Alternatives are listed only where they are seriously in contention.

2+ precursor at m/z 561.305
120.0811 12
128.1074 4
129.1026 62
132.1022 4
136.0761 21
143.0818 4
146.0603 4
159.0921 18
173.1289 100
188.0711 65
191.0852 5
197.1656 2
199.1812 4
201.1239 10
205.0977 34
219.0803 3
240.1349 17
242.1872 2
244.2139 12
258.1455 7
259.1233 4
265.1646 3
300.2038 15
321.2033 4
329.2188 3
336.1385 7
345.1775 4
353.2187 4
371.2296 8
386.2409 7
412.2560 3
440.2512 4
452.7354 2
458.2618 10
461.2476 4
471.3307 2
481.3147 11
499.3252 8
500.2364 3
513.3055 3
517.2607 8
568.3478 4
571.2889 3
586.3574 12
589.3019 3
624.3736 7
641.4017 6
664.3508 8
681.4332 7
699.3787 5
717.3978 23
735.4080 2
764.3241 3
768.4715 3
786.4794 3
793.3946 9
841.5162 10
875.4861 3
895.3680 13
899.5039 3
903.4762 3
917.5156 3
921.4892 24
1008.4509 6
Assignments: y1 at 205.10, y2 at 336.14, y5 at 664.35, y6 at 793.39, y7 at 921.49, y7²⁺ at 461.25, b2 at 201.12, b3 at 329.22, b4 at 458.26, b5 at 586.36, b7 at 786.48, b8 at 917.52, y7-H2O at 903.48, y7-NH3²⁺ at 452.74, b4-H2O at 440.25, b5-H2O at 568.35, b6-H2O at 681.43, b8-H2O at 899.50, a2 at 173.13, internal SM-CO at 191.09, internal SM at 219.08, internal KE-H2O at 240.13, internal IK at 242.19, internal KE at 258.15, internal IKE-H2O at 353.22, internal IKE at 371.23, internal KEK at 386.24, internal IKEK at 499.33, Imm-W at 159.09
Proposed peptides:
  SIKEKISMW (0.99)
Modifications: none
Chemical formula: C51H84N12O14S
Calculated monoisotopic mass: 1120.5951 Da
Share of listed intensity explained: 49%
Cleavages seen: 6 of 8
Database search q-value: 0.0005
Protein match: Solute carrier family 35 member G2 (SLC35G2, Q8TBE7)
Residues: 277-285
Organism: Homo sapiens
Observed mass: 1120.595 Da
Residues the ladder does not order: S1-I2, I6-S7

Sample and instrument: Material from Homo sapiens was analysed. Recorded for this sample: material: lung tumor tissue; clinical group: non-small cell lung carcinoma; extract: MHC class I immunoprecipitation (W6/32), eluted peptides. Prep note: protease digestion skipped. The spectra were recorded on orbitrap.